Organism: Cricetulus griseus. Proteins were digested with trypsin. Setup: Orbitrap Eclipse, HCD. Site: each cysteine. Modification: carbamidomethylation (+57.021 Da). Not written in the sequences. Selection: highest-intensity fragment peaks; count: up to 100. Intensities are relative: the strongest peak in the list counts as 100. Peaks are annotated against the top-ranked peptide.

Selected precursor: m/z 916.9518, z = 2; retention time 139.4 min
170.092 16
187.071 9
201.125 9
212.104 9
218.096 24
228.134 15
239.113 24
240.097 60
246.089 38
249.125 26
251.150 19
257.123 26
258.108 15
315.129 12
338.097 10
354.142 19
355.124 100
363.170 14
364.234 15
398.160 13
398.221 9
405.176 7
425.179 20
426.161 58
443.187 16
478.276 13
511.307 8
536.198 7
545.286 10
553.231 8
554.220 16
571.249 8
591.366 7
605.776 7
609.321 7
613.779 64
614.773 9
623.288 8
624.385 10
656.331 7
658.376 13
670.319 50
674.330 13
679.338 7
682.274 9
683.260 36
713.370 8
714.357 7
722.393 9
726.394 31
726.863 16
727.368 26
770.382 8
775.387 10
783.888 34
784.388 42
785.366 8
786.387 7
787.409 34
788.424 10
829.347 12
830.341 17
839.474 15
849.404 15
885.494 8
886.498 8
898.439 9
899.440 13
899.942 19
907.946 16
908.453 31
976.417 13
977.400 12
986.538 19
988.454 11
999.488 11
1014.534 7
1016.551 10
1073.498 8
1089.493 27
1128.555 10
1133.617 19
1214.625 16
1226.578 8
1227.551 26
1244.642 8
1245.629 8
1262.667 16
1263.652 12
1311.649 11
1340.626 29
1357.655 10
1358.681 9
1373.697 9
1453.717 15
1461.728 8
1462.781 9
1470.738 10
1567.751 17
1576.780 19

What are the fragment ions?
249.13 [y2] | 363.17 [y3] | 726.39 [y6] | 839.47 [y7] | 986.54 [y8] | 1133.62 [y9] | 1262.67 [y10] | 1576.78 [y13] | 257.12 [b2] | 443.19 [b4] | 571.25 [b5] | 1357.66 [b11] | 679.34 [b11++] | 1470.74 [b12] | 1244.64 [y10-H2O] | 1245.63 [y10-NH3] | 1373.70 [y11-NH3] | 239.11 [b2-H2O] | 240.10 [b2-NH3] | 354.14 [b3-H2O] | 355.12 [b3-NH3] | 425.18 [b4-H2O] | 426.16 [b4-NH3] | 553.23 [b5-H2O] | 554.22 [b5-NH3] | 682.27 [b6-H2O] | 683.26 [b6-NH3] | 829.35 [b7-H2O] | 830.34 [b7-NH3] | 976.42 [b8-H2O] | 977.40 [b8-NH3] | 1089.49 [b9-H2O] | 1226.58 [b10-H2O] | 1227.55 [b10-NH3] | 613.78 [b10-H2O++] | 1340.63 [b11-NH3] | 670.32 [b11-H2O++] | 1453.72 [b12-NH3] | 726.86 [b12-H2O++] | 727.37 [b12-NH3++] | 1567.75 [b13-NH3] | 783.89 [b13-H2O++] | 784.39 [b13-NH3++] | 849.40 [b14-H2O++] | 907.95 [precursor-H2O++] | 908.45 [precursor-NH3++] | 187.07 [internal DA] | 218.10 [internal NM-CO] | 228.13 [internal IN] | 246.09 [internal NM] | 251.15 [internal LH] | 258.11 [internal QE] | 315.13 [internal QDA] | 364.23 [internal LHL] | 398.22 [internal FLH] | 405.18 [internal QEF] | 478.28 [internal HLIN] | 545.29 [internal FFLH]

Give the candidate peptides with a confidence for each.
QQDAQEFFLHLINMV - 99%

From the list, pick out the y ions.
y2, y3, y6, y7, y8, y9, y10 and y13.

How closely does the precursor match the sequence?
We calculate m/z 916.9536, so the error is -2.0 ppm.

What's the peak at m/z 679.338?
That's b11++ at m/z 679.338, in other words the first 11 residues (QQDAQEFFLHL), charge 2+.

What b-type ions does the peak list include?
b2, b4, b5, b11 and b12.